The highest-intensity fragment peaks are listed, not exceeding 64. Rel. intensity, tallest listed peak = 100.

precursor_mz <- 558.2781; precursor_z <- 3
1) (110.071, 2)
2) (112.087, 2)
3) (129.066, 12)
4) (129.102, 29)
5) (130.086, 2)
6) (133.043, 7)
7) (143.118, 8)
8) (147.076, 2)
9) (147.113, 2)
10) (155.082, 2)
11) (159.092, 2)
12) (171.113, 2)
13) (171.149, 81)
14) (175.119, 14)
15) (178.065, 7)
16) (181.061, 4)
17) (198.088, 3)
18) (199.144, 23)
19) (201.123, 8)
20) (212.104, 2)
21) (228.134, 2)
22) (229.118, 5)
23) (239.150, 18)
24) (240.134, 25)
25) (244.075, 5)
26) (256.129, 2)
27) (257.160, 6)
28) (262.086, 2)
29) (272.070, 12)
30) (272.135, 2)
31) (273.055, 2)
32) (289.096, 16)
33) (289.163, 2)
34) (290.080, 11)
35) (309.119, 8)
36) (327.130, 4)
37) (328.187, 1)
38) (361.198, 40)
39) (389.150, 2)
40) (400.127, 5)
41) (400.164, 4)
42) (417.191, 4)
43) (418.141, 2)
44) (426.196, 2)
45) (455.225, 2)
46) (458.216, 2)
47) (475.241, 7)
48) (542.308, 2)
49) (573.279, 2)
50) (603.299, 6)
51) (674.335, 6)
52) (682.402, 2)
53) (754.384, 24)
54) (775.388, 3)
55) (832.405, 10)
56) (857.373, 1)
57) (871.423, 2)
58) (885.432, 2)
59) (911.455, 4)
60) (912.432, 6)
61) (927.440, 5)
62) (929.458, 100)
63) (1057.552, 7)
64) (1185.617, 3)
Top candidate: VVEC(+57.02)QKPGTAQWNR - 99%
Modified residues: carbamidomethylation on C4
Theoretical neutral mass: 1671.8151 Da
Precursor mass error: -1.6 ppm
Intensity explained: 62%
Backbone bonds with an ion: 12 of 13
Source protein: Titin (TTN, Q8WZ42)
Species: Homo sapiens
Fragment matches:
1) (110.071, 2) <n/a>
2) (112.087, 2) <imm R-NH3>
3) (129.066, 12) <n/a>
4) (129.102, 29) <n/a>
5) (130.086, 2) <n/a>
6) (133.043, 7) <imm C(cam)>
7) (143.118, 8) <n/a>
8) (147.076, 2) <n/a>
9) (147.113, 2) <n/a>
10) (155.082, 2) <int PG>
11) (159.092, 2) <imm W>
12) (171.113, 2) <n/a>
13) (171.149, 81) <a2>
14) (175.119, 14) <y1>
15) (178.065, 7) <n/a>
16) (181.061, 4) <n/a>
17) (198.088, 3) <n/a>
18) (199.144, 23) <b2>
19) (201.123, 8) <int VE-CO>
20) (212.104, 2) <n/a>
21) (228.134, 2) <n/a>
22) (229.118, 5) <int VE>
23) (239.150, 18) <n/a>
24) (240.134, 25) <n/a>
25) (244.075, 5) <n/a>
26) (256.129, 2) <int PGT>
27) (257.160, 6) <int QK>
28) (262.086, 2) <int EC(+57.02)-CO>
29) (272.070, 12) <int EC(+57.02)-H2O>
30) (272.135, 2) <y2-NH3>
31) (273.055, 2) <n/a>
32) (289.096, 16) <int C(+57.02)Q>
33) (289.163, 2) <y2>
34) (290.080, 11) <int EC(+57.02)>
35) (309.119, 8) <n/a>
36) (327.130, 4) <n/a>
37) (328.187, 1) <b3>
38) (361.198, 40) <n/a>
39) (389.150, 2) <int VEC(+57.02)>
40) (400.127, 5) <int EC(+57.02)Q-H2O>
41) (400.164, 4) <n/a>
42) (417.191, 4) <int C(+57.02)QK>
43) (418.141, 2) <int EC(+57.02)Q>
44) (426.196, 2) <n/a>
45) (455.225, 2) <int PGTAQ>
46) (458.216, 2) <y3-NH3>
47) (475.241, 7) <y3>
48) (542.308, 2) <n/a>
49) (573.279, 2) <n/a>
50) (603.299, 6) <y4>
51) (674.335, 6) <y5>
52) (682.402, 2) <n/a>
53) (754.384, 24) <n/a>
54) (775.388, 3) <y6>
55) (832.405, 10) <y7>
56) (857.373, 1) <n/a>
57) (871.423, 2) <n/a>
58) (885.432, 2) <n/a>
59) (911.455, 4) <y8-H2O>
60) (912.432, 6) <y8-NH3>
61) (927.440, 5) <n/a>
62) (929.458, 100) <y8>
63) (1057.552, 7) <y9>
64) (1185.617, 3) <y10>

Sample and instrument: The sample analysed here came from Homo sapiens. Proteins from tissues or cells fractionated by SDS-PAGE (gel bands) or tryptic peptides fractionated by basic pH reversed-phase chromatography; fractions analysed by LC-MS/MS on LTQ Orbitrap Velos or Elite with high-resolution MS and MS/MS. The sample: clinical group: histologically normal; time: adult; material: heart; extract: basic reversed-phase peptide fractionation; method: basic reversed-phase fractionation, LTQ Orbitrap Elite; fraction: 01. Ion dissociation was performed by HCD.